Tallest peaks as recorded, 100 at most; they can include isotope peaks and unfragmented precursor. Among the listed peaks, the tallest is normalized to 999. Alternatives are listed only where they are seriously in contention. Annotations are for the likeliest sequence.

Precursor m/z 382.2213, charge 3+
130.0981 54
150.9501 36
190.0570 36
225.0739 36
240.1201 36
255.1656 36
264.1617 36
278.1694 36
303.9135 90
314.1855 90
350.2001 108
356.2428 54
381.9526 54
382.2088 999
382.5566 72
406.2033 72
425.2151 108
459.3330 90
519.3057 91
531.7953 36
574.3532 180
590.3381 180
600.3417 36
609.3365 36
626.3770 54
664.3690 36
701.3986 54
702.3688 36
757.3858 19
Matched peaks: [(519.31, "y4"), (590.34, "y5"), (314.19, "b3"), (278.17, "b5(2+)"), (609.34, "b6-17")]
Best hit: GKQLQAIMQK
Posterior probability: 0.90
Molecular formula: C49H89N15O14S
Precursor error: -1.2 ppm
Bonds covered: 3 of 9
Measured neutral mass: 1143.642 Da

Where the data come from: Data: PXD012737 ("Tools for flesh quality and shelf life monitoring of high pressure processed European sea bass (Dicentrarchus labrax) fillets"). The sample originates from Dicentrarchus labrax. Conditions of this sample: run type: pooled QC. The digest was prepared with trypsin. The instrument used was TripleTOF 5600.